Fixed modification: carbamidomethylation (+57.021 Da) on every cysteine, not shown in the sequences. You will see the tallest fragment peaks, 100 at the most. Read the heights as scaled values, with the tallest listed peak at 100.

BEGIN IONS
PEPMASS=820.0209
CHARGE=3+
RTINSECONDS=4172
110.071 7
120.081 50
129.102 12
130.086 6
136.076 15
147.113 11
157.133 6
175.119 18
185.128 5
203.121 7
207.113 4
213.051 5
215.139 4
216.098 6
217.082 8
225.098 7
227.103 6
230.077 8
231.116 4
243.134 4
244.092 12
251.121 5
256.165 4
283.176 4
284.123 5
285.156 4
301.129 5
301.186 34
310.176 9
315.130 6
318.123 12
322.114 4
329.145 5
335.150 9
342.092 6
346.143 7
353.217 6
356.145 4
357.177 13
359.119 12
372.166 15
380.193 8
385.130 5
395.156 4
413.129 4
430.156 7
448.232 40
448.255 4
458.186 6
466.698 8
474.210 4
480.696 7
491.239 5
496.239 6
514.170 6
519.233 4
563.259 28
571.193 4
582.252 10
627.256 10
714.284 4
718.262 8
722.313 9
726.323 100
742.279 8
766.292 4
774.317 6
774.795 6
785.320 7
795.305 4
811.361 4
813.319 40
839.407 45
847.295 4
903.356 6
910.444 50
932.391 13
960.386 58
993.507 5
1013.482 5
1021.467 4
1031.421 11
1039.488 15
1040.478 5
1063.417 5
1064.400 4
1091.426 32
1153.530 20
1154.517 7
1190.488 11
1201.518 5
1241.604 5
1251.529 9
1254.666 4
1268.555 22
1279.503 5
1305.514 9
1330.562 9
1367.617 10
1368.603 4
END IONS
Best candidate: LEHSDCAFMVDNEAIYDICR
Estimated probability: 0.99
Mods: only the fixed ones
Molecular formula: C103H156N28O36S3
Calculated mass: 2457.0399 Da
Bond coverage: 17 of 19
Order not fixed by the main ion series: L1-E2, S4-D5
Assignments: [(726.323, "y5"), (960.386, "b8"), (910.444, "y7"), (120.081, "imm F"), (839.407, "y6"), (813.319, "b7"), (448.232, "y3"), (1091.426, "b9"), (563.259, "y4"), (1268.555, "y10"), (1153.530, "y9"), (175.119, "y1"), (1039.488, "y8"), (136.076, "imm Y"), (932.391, "a8"), (244.092, "int NE"), (318.123, "y2-17"), (359.119, "int DNE"), (1031.421, "y17-17^2"), (1190.488, "b10"), (582.252, "b5"), (1367.617, "y11"), (1251.529, "y10-17"), (335.150, "y2"), (1305.514, "b11"), (230.077, "int DN"), (380.193, "b3"), (742.279, "b6"), (430.156, "int DNEA"), (785.320, "a7"), (480.696, "b8^2"), (225.098, "int HS"), (203.121, "int MV-28"), (346.143, "int MVD"), (110.071, "imm H"), (458.186, "int VDNE"), (157.133, "int AI-28"), (315.130, "int NEA"), (216.098, "int NE-28"), (185.128, "int AI"), (329.145, "int VDN"), (1021.467, "y8-18"), (231.116, "int MV"), (795.305, "b7-18"), (714.284, "a6"), (766.292, "b13-17^2"), (215.139, "a2"), (243.134, "b2")]

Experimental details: Source organism: Homo sapiens. The spectra were recorded with HCD fragmentation.